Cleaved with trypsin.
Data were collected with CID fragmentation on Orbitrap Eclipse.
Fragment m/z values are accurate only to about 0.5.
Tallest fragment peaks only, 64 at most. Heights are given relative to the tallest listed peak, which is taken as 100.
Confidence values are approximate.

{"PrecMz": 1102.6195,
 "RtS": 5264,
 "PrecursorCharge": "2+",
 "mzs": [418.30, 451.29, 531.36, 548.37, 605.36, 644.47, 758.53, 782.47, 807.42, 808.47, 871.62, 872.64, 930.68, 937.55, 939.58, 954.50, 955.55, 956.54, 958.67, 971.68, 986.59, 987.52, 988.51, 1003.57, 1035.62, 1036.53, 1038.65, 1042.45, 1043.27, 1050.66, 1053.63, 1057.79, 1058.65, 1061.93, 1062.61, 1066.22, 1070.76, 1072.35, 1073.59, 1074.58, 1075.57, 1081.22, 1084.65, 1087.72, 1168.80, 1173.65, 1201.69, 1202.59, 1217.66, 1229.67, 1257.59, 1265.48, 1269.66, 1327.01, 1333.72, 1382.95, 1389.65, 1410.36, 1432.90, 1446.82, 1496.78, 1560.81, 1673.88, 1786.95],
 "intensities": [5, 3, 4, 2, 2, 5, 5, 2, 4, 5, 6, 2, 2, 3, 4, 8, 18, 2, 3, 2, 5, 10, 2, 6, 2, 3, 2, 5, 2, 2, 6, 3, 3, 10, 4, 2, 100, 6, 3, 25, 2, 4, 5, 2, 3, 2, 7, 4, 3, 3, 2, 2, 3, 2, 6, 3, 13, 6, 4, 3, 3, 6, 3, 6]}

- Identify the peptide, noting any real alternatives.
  {"(+304.21)-LLLNLSENPAM(+15.99)TEGLLR": "very strong"}

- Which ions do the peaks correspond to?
  * 1070.76 = b7-NH3
* 1201.69 = b8
* 1333.72 = y12
* 1003.57 = y9
* 1560.81 = y14
* 871.62 = b5
* 418.30 = b1
* 644.47 = b3
* 986.59 = y9-NH3
* 758.53 = b4
* 531.36 = b2
* 1202.59 = b8 isotope
* 1673.88 = y15
* 1446.82 = y13
* 1229.67 = y11-NH3
* 958.67 = b6
* 872.64 = b5 isotope
* 1087.72 = b7
* 930.68 = a6

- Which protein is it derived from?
  Armadillo repeat-containing protein 10 (ARMC10, Q8N2F6), residues 241 to 257.

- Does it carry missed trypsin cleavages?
  No, none.

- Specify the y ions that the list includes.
  y9, y12, y13, y14 and y15.